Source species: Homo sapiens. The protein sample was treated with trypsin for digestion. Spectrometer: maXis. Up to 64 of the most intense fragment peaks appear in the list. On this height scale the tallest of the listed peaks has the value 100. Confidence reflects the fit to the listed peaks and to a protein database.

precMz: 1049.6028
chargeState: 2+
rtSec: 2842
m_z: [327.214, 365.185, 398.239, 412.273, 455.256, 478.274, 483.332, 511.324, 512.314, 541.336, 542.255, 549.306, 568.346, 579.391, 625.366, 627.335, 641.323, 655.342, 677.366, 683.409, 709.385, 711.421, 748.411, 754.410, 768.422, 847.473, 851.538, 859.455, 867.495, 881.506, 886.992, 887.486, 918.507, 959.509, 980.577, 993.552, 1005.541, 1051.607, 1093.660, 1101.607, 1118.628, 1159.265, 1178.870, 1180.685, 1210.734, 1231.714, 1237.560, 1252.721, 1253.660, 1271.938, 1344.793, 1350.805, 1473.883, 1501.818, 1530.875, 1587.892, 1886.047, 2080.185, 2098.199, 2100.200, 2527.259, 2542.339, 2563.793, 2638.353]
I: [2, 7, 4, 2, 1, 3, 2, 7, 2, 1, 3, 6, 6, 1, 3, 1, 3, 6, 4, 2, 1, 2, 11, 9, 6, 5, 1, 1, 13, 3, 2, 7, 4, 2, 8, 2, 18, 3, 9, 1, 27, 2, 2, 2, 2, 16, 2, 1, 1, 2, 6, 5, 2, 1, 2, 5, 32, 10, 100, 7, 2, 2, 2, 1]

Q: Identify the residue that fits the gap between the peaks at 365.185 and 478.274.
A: The gap comes to 113.089. The residue that fits is leucine or isoleucine (L/I), residue mass 113.084.

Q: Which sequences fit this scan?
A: LVIGGAGGELIISAVAQAIMSK
Certainty: 99%

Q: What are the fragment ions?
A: precursor+ (2098.199), y20+ (1886.047), y11+ (1118.628), y10+ (1005.541), y12+ (1231.714), b10+ (867.495), y7+ (748.411), b12+ (1093.660), b9+ (754.410), b11+ (980.577), b6+ (511.324), y3+ (365.185), y5+ (549.306), y13+ (1344.793), b7+ (568.346), y16+ (1587.892), y8+ (847.473), b15+ (1350.805), y6+ (677.366), y9+ (918.507), b8+ (625.366), y4+ (478.274), y19++ (886.992), a6+ (483.332), y15+ (1530.875), b13+ (1180.685), y11-NH3+ (1101.607)

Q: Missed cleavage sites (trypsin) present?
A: Missed cleavages: none.

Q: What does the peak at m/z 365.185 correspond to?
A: That peak, m/z 365.185, is y3+: the last 3 residues (MSK), charge 1+.

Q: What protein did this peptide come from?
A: Glutathione hydrolase 5 proenzyme (GGT5, P36269), residues 485 to 506.